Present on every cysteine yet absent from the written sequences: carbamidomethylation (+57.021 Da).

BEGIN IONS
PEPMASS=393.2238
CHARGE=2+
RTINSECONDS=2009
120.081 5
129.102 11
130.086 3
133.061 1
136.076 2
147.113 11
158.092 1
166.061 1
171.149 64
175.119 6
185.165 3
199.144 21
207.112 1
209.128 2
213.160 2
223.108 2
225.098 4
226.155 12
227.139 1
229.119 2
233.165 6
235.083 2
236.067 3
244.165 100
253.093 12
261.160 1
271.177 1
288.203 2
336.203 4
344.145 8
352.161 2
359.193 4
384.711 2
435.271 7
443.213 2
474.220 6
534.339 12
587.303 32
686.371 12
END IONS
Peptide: VVLDDPK (confident, 99%)
Molecular formula: C35H60N8O12
Precursor mass error: -0.0 ppm
Neutral mass: 784.433 Da
Order not shown by the fragments: none
Annotation:
129.102  y1-H2O
130.086  y1-NH3
147.113  y1
171.149  a2
185.165  internal VL-CO
199.144  b2
213.160  internal VL
226.155  y2-H2O
227.139  y2-NH3
229.119  internal LD
244.165  y2
344.145  internal LDD
359.193  y3
384.711  precursor-NH3++
443.213  internal VLDD
474.220  y4
587.303  y5
686.371  y6

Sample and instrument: Organism: Homo sapiens. Recorded for this sample: strain: MOLM-14; material: cells; genotype: NRAS G12C; extract: multiplexed kinase inhibitor bead enrichment. Digestion of the proteins employed trypsin. Measured on Q Exactive HF (HCD).